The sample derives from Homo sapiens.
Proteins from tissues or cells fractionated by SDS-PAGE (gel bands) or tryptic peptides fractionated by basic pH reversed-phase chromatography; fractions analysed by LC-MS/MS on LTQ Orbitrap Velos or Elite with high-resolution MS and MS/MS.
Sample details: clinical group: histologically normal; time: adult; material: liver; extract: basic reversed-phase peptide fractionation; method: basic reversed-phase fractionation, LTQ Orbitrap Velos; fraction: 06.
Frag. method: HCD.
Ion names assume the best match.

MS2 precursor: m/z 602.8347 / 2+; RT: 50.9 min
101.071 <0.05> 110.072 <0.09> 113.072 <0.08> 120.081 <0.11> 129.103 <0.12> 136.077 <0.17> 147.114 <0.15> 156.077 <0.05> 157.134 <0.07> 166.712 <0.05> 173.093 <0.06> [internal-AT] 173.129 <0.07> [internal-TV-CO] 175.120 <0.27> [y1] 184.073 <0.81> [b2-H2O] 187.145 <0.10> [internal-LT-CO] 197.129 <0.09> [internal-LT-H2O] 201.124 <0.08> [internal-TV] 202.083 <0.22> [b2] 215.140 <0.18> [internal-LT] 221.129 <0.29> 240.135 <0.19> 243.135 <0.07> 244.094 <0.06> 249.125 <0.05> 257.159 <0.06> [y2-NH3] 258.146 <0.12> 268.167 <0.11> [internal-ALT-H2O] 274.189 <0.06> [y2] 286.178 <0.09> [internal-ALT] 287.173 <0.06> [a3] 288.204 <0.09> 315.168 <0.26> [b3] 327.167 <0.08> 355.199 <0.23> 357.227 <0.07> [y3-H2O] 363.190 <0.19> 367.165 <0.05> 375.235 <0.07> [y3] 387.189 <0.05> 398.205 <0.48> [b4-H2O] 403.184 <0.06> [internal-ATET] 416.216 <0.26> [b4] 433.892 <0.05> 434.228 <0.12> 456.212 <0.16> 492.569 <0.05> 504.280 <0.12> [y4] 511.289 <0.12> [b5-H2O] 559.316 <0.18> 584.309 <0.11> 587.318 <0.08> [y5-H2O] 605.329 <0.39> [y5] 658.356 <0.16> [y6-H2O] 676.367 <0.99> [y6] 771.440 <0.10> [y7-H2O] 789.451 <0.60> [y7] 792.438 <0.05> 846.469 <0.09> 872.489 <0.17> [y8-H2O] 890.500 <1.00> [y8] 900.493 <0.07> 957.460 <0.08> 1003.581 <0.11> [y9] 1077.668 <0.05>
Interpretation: (carb)-SALTLATETVR
Estimated confidence: 0.99
Modified residues: carbamylation on the N-terminus | Formula: C50H89N15O19 | Theoretical neutral mass: 1203.6459 Da | Bonds covered: 9 of 10 | Organism: Homo sapiens | Measured neutral mass: 1203.655 Da